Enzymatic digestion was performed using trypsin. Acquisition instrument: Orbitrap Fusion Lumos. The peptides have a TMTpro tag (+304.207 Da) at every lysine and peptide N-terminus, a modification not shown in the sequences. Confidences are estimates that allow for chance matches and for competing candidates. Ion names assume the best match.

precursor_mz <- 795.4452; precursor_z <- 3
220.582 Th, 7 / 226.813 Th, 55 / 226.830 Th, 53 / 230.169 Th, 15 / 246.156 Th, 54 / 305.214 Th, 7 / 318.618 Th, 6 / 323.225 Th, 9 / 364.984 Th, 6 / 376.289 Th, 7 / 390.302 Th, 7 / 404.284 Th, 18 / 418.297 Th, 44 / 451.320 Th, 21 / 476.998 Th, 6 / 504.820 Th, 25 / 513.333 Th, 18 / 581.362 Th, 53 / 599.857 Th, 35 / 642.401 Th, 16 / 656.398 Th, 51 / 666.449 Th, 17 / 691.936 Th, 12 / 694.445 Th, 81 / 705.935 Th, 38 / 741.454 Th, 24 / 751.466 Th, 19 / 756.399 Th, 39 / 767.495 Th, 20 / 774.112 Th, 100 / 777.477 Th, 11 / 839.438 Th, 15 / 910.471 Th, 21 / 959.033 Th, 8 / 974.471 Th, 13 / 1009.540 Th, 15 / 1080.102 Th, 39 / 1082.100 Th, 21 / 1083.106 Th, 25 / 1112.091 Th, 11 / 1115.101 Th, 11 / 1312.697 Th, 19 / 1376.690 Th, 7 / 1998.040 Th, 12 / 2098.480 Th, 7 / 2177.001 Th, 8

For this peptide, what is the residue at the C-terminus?
Arginine [R].

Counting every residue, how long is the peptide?
A total of 16 residues.

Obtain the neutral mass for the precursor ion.
M = (m/z − 1.00728) × 3 = 2383.314 Da.

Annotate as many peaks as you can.
246.156 y2 | 305.214 whole tag | 376.289 a1 | 404.284 b1 | 504.820 b4^2+ | 599.857 b5^2+ | 656.398 b6^2+ | 705.935 b7^2+ | 741.454 b8^2+ | 756.399 y7 | 774.112 precursor-64^3+ | 839.438 y8-64 | 910.471 y9-64 | 974.471 y9 | 1009.540 y10-64 | 1312.697 y12-64 | 1376.690 y12

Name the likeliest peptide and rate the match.
VKGDW(+3.99)LVAM(+15.99)PQGLDAR (probable)

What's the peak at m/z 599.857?
The signal at m/z 599.857 is annotated b5^2+: the first 5 residues (VKGDW), charge 2+.

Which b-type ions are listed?
b1, b4, b5, b6, b7 and b8.

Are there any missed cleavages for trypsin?
Total missed: 1 (after K2).